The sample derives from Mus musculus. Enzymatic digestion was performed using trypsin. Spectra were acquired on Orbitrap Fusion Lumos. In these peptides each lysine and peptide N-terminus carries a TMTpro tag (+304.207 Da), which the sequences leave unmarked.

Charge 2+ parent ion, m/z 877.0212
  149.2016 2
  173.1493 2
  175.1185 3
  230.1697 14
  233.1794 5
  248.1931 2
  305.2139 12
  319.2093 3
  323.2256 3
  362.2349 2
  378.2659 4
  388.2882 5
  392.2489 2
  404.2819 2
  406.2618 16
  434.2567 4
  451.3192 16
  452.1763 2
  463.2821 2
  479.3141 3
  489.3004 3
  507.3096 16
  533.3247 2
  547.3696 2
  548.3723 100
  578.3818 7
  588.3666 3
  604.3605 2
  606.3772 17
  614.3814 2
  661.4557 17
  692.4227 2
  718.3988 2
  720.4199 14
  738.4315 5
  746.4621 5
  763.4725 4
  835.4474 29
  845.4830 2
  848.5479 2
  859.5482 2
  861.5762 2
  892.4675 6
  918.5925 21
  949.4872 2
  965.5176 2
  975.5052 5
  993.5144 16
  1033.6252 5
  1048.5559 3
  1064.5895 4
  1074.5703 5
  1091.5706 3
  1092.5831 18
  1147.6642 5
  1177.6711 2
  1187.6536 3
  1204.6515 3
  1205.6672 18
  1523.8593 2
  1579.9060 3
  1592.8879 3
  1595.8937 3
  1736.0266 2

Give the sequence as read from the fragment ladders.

The precursor sits at m/z 877.0212 with charge 2+, so the neutral mass is 1752.028 Da.

y ladder, read from the C-terminal end, beginning with water plus a proton (19.018):
y1 451.3192: +432.3014 = K(+304.21)
y2 548.3723: +97.0531 = P
y3 661.4557: +113.0834 = L/I
y5 861.5762: +200.1205 = a gap (could be L/I + S, or T + V, in either order)
y6 918.5925: +57.0163 = G
y7 1033.6252: +115.0327 = tentatively D
y8 1147.6642: +114.0390 = N
MH+ minus the last y ion: 605.37 = residues left unassigned

Series: b; read from: N-terminus; start: a proton (1.007):
b1 406.2618: +405.2545 = T with the terminal +304.21
b2 507.3096: +101.0478 = T
b3 606.3772: +99.0676 = V
b4 720.4199: +114.0427 = N
b5 835.4474: +115.0275 = tentatively D
b6 892.4675: +57.0201 = G
b7 993.5144: +101.0469 = T
b8 1092.5831: +99.0687 = V
b9 1205.6672: +113.0841 = L/I
From: last b ion; to: whole peptide (MH+ - H2O); difference: 529.36 = a gap (could be K(+304.21) + P, in either order)

That gives TTVN<gap 115.0275>GTVLPK; these steps do not settle the rest. L = Leu or Ile.

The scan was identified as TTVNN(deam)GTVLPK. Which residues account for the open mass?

The gap of 115.0275 is N(deam), calculated 115.027.
Calculated mass 1752.028 Da; observed 1752.028 Da.

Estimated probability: 0.99
Fragment ions: 548.3723 is y2, 835.4474 is b5, 918.5925 is y6, 1092.5831 is b8, 1205.6672 is b9, 606.3772 is b3, 661.4557 is y3, 406.2618 is b1, 451.3192 is y1, 993.5144 is b7, 507.3096 is b2, 720.4199 is b4, 305.2139 is whole tag, 578.3818 is a3, 892.4675 is b6, 975.5052 is b7-H2O, 1033.6252 is y7, 1147.6642 is y8, 1074.5703 is b8-H2O, 1064.5895 is a8, 378.2659 is a1, 489.3004 is b2-H2O, 479.3141 is a2, 588.3666 is b3-H2O, 1187.6536 is b9-H2O, 1177.6711 is a9, 965.5176 is a7, 692.4227 is a4, 861.5762 is y5